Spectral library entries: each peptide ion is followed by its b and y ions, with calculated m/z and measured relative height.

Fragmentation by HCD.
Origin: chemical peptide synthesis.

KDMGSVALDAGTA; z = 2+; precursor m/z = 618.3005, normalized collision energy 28
191.103  0.770 = y2,
244.129  0.150 = b2,
248.124  0.240 = y3,
319.161  0.060 = y4,
375.170  0.170 = b3,
401.710  0.140 = b8++,
432.191  0.070 = b4,
434.188  0.130 = y5,
459.223  0.320 = b9++,
494.742  0.260 = b10++,
519.223  0.180 = b5,
523.253  0.110 = b11++,
547.272  0.110 = y6,
573.777  0.330 = b12++,
618.292  1.000 = b6,
689.329  0.670 = b7,
717.378  0.020 = y8,
802.413  0.680 = b8,
917.440  0.980 = b9,
988.477  0.590 = b10,
1045.498  0.790 = b11,
1146.546  0.030 = b12

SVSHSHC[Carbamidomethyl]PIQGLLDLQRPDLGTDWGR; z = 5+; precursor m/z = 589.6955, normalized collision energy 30
175.119  0.090 = y1,
187.108  0.070 = b2,
206.103  0.020 = b4++,
209.614  0.010 = y3++,
232.140  0.130 = y2,
267.127  0.020 = y4++,
318.148  0.020 = b6++,
398.164  0.200 = b7++,
418.220  0.580 = y3,
446.690  0.080 = b8++,
503.232  0.240 = b9++,
533.247  0.240 = y4,
567.261  0.250 = b10++,
586.794  0.050 = y10++,
595.772  1.000 = b11++,
634.294  0.080 = y5,
635.290  0.110 = b6,
650.823  0.150 = y11++,
652.314  0.280 = b12++,
691.316  0.090 = y6,
707.365  0.240 = y12++,
708.856  0.070 = b13++,
714.357  0.020 = b19+++,
764.879  0.480 = y13++,
766.370  0.150 = b14++,
795.320  0.170 = b7,
804.400  0.070 = y7,
821.421  0.210 = y14++,
1005.457  0.080 = b9

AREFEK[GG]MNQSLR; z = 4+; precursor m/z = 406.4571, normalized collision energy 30
175.119  0.730 = y1,
188.121  0.040 = y3++,
228.146  0.160 = b2,
288.203  0.720 = y2,
317.153  0.050 = b5++,
357.188  0.520 = b3,
374.178  0.070 = b8+++,
375.235  1.000 = y3,
438.222  0.230 = b6++,
495.761  0.150 = y7++,
503.294  0.260 = y4,
503.742  0.060 = b7++,
504.257  0.740 = b4,
560.764  0.080 = b8++,
617.337  0.260 = y5,
633.299  0.430 = b5,
748.377  0.100 = y6,
875.437  0.090 = b6

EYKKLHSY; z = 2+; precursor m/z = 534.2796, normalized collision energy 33
182.081  0.740 = y1,
269.113  1.000 = y2,
388.227  0.170 = y6++,
400.227  0.170 = b6++,
406.172  0.780 = y3,
443.743  0.470 = b7++,
469.758  0.260 = y7++,
519.256  0.170 = y4

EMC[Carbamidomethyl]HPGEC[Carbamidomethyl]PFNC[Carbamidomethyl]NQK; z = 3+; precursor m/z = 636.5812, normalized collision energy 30
147.113  0.120 = y1,
275.171  0.040 = y2,
332.148  0.020 = y5++,
389.214  0.100 = y3,
454.208  0.750 = y7++,
501.167  0.030 = b8++,
534.224  0.160 = y8++,
549.245  0.250 = y4,
558.180  0.120 = b4,
663.288  0.980 = y5,
675.782  0.120 = y11++,
810.356  0.370 = y6,
841.297  0.140 = b7,
907.409  1.000 = y7,
1001.327  0.280 = b8,
1350.557  0.070 = y11

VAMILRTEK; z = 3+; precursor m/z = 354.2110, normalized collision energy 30
147.113  0.320 = y1,
171.113  0.170 = b2,
323.698  0.040 = y5++,
377.203  0.050 = y3,
380.240  0.290 = y6++,
445.760  0.340 = y7++,
481.279  0.280 = y8++,
533.304  0.160 = y4,
646.388  1.000 = y5,
759.472  0.910 = y6,
890.513  0.090 = y7

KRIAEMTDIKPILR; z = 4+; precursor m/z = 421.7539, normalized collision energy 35
175.119  0.170 = y1,
249.674  0.180 = y4++,
285.203  0.020 = b2,
288.203  0.100 = y2,
299.687  0.020 = b5++,
313.721  0.040 = y5++,
365.207  0.020 = b6++,
370.263  0.020 = y6++,
401.287  0.120 = y3,
415.731  0.020 = b7++,
427.777  0.020 = y7++,
469.325  0.020 = b4,
473.245  0.130 = b8++,
478.300  0.040 = y8++,
498.340  1.000 = y4,
543.821  0.020 = y9++,
598.367  0.080 = b5,
626.435  0.060 = y5,
729.408  0.030 = b6,
739.519  0.020 = y6,
854.546  0.010 = y7,
945.482  0.110 = b8

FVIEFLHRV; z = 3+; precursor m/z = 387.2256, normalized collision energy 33
118.086  0.070 = y1,
206.127  0.100 = y3++,
247.144  0.090 = b2,
262.669  0.070 = y4++,
274.187  0.180 = y2,
336.203  0.100 = y5++,
400.724  0.060 = y6++,
411.246  0.610 = y3,
457.266  0.050 = y7++,
489.271  0.020 = b4,
524.330  0.540 = y4,
671.399  0.960 = y5,
800.441  1.000 = y6,
913.525  0.070 = y7

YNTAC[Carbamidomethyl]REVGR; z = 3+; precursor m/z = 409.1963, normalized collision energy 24
175.119  0.010 = y1,
232.140  0.020 = y2,
278.114  0.120 = b2,
308.680  0.020 = y5++,
331.209  0.020 = y3,
388.695  0.130 = y6++,
424.214  0.210 = y7++,
474.738  1.000 = y8++,
531.759  0.930 = y9++

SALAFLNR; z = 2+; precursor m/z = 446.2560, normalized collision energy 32
159.076  0.320 = b2,
175.119  0.110 = y1,
272.160  0.230 = b3,
275.161  0.030 = y4++,
289.162  0.080 = y2,
343.198  0.030 = b4,
367.221  0.010 = y6++,
402.246  0.220 = y3,
549.314  0.770 = y4,
620.352  1.000 = y5,
733.436  0.400 = y6,
804.473  0.020 = y7

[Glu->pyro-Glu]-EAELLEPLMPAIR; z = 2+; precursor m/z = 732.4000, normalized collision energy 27
175.119  0.020 = y1,
312.119  0.100 = b3,
399.239  0.060 = y7++,
425.203  0.600 = b4,
456.293  0.210 = y4,
538.287  0.320 = b5,
587.333  0.050 = y5,
667.330  0.090 = b6,
700.417  0.030 = y6,
797.470  1.000 = y7,
877.467  0.020 = b8,
926.513  0.390 = y8,
1039.597  0.100 = y9

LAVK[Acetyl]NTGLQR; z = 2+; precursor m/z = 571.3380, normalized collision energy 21
175.119  0.080 = y1,
185.128  0.210 = b2,
284.197  0.090 = b3,
303.178  0.080 = y2,
416.262  0.020 = y3,
429.743  0.100 = y7++,
454.302  0.170 = b4,
473.283  0.130 = y4,
479.277  1.000 = y8++,
514.796  0.150 = y9++,
568.345  0.050 = b5,
574.331  0.140 = y5,
669.393  0.030 = b6,
688.374  0.450 = y6,
839.499  0.030 = b8,
858.479  0.350 = y7,
957.548  0.220 = y8,
967.557  0.040 = b9,
1028.585  0.010 = y9

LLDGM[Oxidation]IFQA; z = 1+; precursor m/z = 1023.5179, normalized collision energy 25
218.114  0.050 = y2,
365.182  0.120 = y3,
399.224  0.040 = b4,
478.266  0.070 = y4,
546.259  1.000 = b5,
625.301  0.050 = y5,
659.343  0.970 = b6,
682.323  0.070 = y6,
797.350  0.090 = y7,
806.412  0.670 = b7,
910.434  0.040 = y8,
934.470  0.740 = b8

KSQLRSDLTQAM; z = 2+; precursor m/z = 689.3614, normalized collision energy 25
150.058  0.070 = y1,
216.134  0.020 = b2,
221.095  0.080 = y2,
349.154  0.060 = y3,
450.202  0.040 = y4,
464.764  0.010 = b8++,
515.288  0.050 = b9++,
563.286  0.030 = y5,
579.317  0.610 = b10++,
581.798  0.030 = y10++,
613.378  0.030 = b5,
614.836  1.000 = b11++,
815.437  0.080 = b7,
921.446  0.150 = y8,
928.521  0.090 = b8,
1029.569  0.100 = b9,
1034.530  0.060 = y9,
1157.627  0.080 = b10,
1162.589  0.050 = y10,
1228.664  0.030 = b11,
1249.620  0.100 = y11